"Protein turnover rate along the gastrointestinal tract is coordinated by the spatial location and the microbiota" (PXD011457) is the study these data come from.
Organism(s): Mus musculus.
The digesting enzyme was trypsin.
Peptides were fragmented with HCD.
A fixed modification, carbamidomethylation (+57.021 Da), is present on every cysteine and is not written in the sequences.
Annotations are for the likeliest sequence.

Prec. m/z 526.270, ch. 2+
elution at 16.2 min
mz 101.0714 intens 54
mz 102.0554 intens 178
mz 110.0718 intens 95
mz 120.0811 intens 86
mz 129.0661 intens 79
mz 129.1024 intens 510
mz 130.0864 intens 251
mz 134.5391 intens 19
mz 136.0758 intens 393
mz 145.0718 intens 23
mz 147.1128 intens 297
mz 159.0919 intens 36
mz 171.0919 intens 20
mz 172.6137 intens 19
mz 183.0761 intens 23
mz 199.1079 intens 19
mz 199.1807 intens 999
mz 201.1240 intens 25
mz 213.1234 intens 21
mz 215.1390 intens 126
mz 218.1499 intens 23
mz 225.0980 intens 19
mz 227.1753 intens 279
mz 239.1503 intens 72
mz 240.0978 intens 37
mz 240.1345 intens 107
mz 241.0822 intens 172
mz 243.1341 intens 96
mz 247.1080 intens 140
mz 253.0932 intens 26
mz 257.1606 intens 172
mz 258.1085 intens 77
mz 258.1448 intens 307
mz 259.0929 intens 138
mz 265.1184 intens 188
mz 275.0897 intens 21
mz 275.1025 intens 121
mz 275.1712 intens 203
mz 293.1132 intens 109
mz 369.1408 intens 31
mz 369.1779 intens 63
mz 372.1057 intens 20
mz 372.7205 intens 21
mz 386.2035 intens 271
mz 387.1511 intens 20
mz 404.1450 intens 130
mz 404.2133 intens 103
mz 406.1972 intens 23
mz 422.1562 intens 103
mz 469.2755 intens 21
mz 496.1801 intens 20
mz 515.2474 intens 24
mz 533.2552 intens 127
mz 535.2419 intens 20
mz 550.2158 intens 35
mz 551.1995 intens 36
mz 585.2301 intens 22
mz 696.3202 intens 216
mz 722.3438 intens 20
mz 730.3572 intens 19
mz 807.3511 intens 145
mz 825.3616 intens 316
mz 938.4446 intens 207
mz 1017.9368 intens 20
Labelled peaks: 199.1807 -> a2, 129.1024 -> y1-H2O, 136.0758 -> imm Y, 825.3616 -> y6, 258.1448 -> y2-NH3, 147.1128 -> y1, 227.1753 -> b2, 386.2035 -> y3-H2O, 130.0864 -> y1-NH3, 696.3202 -> y5, 938.4446 -> y7, 275.1712 -> y2, 265.1184 -> internal-EY-CO, 102.0554 -> imm E, 241.0822 -> internal-EE-H2O, 257.1606 -> y2-H2O, 807.3511 -> y6-H2O, 259.0929 -> internal-EE, 404.1450 -> internal-EYE-H2O, 533.2552 -> y4, 215.1390 -> internal-LE-CO, 275.1025 -> internal-EY-H2O, 293.1132 -> internal-EY, 404.2133 -> y3, 422.1562 -> internal-EYE, 243.1341 -> internal-LE, 258.1085 -> internal-EQ, 101.0714 -> imm Q, 240.0978 -> internal-EQ-H2O, 551.1995 -> internal-EYEE, 550.2158 -> internal-YEEQ, 369.1408 -> internal-EEQ-H2O, 515.2474 -> y4-H2O, 406.1972 -> internal-LEY, 535.2419 -> internal-LEYE, 387.1511 -> internal-EEQ
First choice: ILEYEEQK
Assignment confidence: confident, 99%
Other contenders: none found
Mods: none | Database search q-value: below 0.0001 | From protein: DENN domain-containing protein 2D (Dennd2d, Q91VV4) | Residues: 453-460 | Observed mass: 1050.525 Da | Residues whose order the peaks leave open: none